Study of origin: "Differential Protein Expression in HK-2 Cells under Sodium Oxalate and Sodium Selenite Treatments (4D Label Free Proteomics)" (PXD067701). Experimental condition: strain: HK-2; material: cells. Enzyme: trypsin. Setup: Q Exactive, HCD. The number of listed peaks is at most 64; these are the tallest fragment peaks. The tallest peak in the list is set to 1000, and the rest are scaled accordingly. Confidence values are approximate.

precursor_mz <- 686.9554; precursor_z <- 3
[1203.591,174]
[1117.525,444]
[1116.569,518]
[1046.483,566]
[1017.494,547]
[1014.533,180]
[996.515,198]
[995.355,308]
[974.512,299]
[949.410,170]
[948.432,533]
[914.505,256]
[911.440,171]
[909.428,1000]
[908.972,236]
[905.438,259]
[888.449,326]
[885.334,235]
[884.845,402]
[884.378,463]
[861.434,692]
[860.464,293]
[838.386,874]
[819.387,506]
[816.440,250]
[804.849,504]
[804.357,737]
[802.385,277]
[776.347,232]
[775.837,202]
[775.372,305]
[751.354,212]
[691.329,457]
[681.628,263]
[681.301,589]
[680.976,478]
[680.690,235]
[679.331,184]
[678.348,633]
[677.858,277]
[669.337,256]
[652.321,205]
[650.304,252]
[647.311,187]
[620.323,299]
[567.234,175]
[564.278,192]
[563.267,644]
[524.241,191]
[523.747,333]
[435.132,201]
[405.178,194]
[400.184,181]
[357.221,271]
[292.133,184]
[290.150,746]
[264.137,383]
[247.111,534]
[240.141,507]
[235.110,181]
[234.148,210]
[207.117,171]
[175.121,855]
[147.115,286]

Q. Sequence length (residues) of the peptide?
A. Length: 18 residues.

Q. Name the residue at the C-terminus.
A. Arginine [R].

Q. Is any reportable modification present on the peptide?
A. Yes. What should be reported: carbamidomethylation on C3 and carbamidomethylation on C6.

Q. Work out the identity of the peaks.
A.
175.121: y1 +R
290.150: y2 +D
563.267: y5 +AMA
650.304: y6 +S
751.354: y7 +T
838.386: y8 +S
909.428: y9 +A
1046.483: y10 +H
523.747: y10(2+)
1117.525: y11 +A
775.837: y14(2+) +SC(cam)W
804.357: y15(2+) +G
884.378: y16(2+) +C(cam)
292.133: b2 +QY
435.132: b3-NH3
995.355: b8-H2O
264.137: a2

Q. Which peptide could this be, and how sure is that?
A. QYC(cam)GSC(cam)WAHASTSAMADR
Conf.: 0.99
Close rivals: none

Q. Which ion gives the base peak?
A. That's y9 at m/z 909.428, in other words the last 9 residues (ASTSAMADR), charge 1+.

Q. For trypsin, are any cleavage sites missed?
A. It has none.

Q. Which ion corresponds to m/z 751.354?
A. At m/z 751.354: y7, corresponding to the last 7 residues (TSAMADR), charge 1+.

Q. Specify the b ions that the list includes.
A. b2.